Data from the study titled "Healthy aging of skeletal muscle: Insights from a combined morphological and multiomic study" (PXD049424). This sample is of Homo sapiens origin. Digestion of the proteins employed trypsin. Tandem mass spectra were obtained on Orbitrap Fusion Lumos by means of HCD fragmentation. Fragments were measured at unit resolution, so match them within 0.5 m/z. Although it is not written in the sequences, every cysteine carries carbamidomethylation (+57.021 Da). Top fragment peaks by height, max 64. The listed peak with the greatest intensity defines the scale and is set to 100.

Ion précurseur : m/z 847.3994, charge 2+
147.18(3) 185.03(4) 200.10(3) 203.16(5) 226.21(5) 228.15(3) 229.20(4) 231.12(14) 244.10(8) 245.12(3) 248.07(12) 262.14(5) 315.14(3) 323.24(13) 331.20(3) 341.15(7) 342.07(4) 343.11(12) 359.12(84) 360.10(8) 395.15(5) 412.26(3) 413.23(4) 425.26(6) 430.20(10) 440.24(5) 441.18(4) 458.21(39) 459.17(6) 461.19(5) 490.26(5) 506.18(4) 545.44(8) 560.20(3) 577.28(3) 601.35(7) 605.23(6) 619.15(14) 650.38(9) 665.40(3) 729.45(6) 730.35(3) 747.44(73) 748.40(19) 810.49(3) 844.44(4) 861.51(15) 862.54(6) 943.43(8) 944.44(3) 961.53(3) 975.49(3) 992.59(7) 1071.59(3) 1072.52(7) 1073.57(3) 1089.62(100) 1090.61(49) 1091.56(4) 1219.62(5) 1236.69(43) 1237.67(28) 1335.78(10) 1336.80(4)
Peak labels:
147.18 → y1 +K
262.14 → y2 +D
425.26 → y3 +Y
650.38 → y5 +PK
747.44 → y6 +P
861.51 → y7 +N
992.59 → y8 +M
1089.62 → y9 +P
545.44 → y9²⁺
1236.69 → y10 +F
619.15 → y10²⁺
1335.78 → y11 +V
231.12 → b2 +DD
359.12 → b3 +Q
458.21 → b4 +V
605.23 → b5 +F
244.10 → y2-H2O
729.45 → y6-H2O
844.44 → y7-NH3
975.49 → y8-NH3
1071.59 → y9-H2O
1072.52 → y9-NH3
1219.62 → y10-NH3
341.15 → b3-H2O
440.24 → b4-H2O
203.16 → a2
331.20 → a3
430.20 → a4
577.28 → a5
360.10 → b3+i
459.17 → b4+i
748.40 → y6+i
862.54 → y7+i
1073.57 → y9-NH3+i
1090.61 → y9+i
1237.67 → y10+i
1336.80 → y11+i
Rank 1: DDQVFPMNPPKYDK
Posterior probability: 99%
Elemental formula: C76H112N18O24S
Error: +1.5 ppm
Share of listed intensity explained: 83%
Cleavages seen: 11 of 13
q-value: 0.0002
Stretches of unproven order: P10-K11